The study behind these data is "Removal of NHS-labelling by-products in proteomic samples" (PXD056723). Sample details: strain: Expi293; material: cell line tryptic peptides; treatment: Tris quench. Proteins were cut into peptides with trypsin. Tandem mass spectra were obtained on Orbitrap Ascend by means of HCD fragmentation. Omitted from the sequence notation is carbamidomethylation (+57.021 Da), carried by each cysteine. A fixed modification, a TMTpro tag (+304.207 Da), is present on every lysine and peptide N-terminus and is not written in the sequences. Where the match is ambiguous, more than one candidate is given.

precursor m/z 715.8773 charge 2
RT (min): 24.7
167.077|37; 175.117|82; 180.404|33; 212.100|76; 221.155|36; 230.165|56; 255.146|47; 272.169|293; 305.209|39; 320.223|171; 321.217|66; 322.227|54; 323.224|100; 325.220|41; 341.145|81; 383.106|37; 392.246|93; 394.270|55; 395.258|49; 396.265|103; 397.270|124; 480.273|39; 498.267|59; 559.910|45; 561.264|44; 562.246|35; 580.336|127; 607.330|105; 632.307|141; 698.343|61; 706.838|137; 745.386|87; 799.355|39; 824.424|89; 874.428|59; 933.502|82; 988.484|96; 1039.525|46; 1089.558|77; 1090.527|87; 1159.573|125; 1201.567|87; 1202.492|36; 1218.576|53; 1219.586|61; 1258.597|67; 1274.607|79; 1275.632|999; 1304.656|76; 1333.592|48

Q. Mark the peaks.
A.
175.12 → y1
255.15 → y2-NH3
272.17 → y2
392.25 → b1
498.27 → y4
607.33 → b3
824.42 → y7
933.50 → b6
1039.53 → y9
1159.57 → b8

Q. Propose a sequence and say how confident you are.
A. {"SSQPTQPEPR": "near certain"}

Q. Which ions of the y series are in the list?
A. y1, y2, y4, y7 and y9.

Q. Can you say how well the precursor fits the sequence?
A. By calculation the m/z is 715.8816, which means an error of -6.0 ppm.